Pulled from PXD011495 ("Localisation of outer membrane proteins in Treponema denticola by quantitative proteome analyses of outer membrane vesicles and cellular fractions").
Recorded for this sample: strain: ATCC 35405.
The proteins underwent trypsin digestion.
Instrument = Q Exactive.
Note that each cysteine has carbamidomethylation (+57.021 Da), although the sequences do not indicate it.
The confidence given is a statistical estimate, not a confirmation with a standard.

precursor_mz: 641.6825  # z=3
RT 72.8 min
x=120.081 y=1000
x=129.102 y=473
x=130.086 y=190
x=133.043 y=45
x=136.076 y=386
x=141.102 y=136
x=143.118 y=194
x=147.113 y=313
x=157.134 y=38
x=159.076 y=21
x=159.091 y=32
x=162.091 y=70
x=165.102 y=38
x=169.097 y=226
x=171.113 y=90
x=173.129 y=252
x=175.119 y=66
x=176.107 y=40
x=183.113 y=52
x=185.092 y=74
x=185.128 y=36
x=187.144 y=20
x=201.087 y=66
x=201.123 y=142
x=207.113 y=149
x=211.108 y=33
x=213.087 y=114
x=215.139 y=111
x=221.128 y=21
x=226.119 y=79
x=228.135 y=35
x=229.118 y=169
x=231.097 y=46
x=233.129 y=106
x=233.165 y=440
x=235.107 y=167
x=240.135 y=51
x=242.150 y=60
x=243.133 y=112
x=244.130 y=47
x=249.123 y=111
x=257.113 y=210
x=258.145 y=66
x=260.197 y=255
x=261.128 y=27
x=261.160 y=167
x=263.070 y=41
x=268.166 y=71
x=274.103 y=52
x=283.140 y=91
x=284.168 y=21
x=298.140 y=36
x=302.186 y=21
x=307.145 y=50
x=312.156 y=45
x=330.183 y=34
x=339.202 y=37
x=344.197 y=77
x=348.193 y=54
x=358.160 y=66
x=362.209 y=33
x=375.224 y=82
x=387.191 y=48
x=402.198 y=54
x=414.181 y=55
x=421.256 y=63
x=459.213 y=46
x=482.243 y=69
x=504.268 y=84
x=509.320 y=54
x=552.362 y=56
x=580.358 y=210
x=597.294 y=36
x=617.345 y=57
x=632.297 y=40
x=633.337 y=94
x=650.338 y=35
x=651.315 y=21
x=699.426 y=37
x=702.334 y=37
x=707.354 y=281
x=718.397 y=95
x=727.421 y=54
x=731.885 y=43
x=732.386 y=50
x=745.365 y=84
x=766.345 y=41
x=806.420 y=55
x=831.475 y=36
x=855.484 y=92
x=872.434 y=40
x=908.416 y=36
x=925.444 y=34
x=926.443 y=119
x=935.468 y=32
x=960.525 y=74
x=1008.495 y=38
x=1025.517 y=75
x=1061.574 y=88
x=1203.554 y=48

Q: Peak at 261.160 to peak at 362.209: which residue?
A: The gap amounts to 101.049; the matching residue is threonine (T) at residue mass 101.048.

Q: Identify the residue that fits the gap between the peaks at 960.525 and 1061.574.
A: That is a gap of 101.049, so it matches threonine (T) (residue mass 101.048).

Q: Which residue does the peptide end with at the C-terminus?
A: K, that is, lysine.

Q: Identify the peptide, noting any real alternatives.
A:
* IFTVTGDKTELTLEDLK	confident

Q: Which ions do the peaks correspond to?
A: 120.081 -> imm F, 129.102 -> y1-H2O, 233.165 -> a2, 147.113 -> y1, 260.197 -> y2, 130.086 -> y1-NH3, 261.160 -> b2, 718.397 -> y6, 1061.574 -> y9, 504.268 -> y4, 375.224 -> y3, 344.197 -> b3-H2O, 960.525 -> y8, 258.145 -> VTG internal, 358.160 -> LED internal, 617.345 -> y5, 402.198 -> TGDK internal, 348.193 -> FTV internal, 274.103 -> TGD internal, 240.135 -> VTG-H2O internal, 732.386 -> y13²⁺ iso1, 731.885 -> y13²⁺, 831.475 -> y7, 330.183 -> FTV-H2O internal, 362.209 -> b3